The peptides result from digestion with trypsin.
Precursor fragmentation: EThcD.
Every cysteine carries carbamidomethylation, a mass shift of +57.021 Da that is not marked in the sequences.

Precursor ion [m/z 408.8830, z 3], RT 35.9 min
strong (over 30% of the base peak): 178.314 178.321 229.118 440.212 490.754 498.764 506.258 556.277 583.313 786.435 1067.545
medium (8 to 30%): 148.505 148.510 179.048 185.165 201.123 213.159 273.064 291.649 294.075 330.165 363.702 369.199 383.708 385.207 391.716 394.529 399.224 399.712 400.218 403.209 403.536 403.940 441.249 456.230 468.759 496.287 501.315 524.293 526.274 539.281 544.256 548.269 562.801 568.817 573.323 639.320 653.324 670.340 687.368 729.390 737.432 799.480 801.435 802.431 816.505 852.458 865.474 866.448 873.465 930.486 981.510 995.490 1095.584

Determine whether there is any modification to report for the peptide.
No, none to report.

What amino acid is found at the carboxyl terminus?
Arginine, symbol R.

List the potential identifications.
IDDVINVSGHR - 99%

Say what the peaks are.
int VI-CO 185.165
a2 201.123
int VI 213.159
b2 229.118
y3 369.199
z7++ 383.708
y7++ 391.716
precursor-NH3+++ 403.209
z4 440.212
y8++ 441.249
y4 456.230
z9++ 490.754
y9++ 498.764
z5 539.281
z10++ 548.269
y10++ 556.277
c5 573.323
z6 653.324
b6 670.340
c6 687.368
c7 786.435
z8 865.474
c8 873.465
c9 930.486
z9+H 981.510
c10 1067.545

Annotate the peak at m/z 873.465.
m/z 873.465: c8, the first 8 residues (IDDVINVS), charge 1+.